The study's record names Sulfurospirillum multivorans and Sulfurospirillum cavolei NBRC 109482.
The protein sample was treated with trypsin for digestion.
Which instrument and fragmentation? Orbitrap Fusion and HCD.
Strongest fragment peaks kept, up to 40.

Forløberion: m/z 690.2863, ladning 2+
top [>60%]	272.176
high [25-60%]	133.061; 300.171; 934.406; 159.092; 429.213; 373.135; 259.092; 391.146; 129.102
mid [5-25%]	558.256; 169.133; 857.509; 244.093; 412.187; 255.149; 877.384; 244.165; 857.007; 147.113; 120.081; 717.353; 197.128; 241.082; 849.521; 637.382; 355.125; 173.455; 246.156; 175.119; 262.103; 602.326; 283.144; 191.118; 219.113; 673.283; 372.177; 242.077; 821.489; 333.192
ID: GSDWGC(cam)DQEVAR
Confidence: almost certain
Mods: carbamidomethylation on C6; Formula: C55H82N18O22S; Calculated monoisotopic mass: 1378.5572 Da; Backbone bonds with an ion: 6 of 11; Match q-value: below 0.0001; Protein's organism: Sulfurospirillum multivorans; Measured neutral mass: 1378.558 Da; Order not fixed by the main ion series: G1-W4, Q8-V10
Labelled peaks: 159.092: Imm-W, 175.119: y1, 242.077: b3-H2O, 246.156: y2, 602.326: y5, 717.353: y6, 877.384: y7, 934.406: y8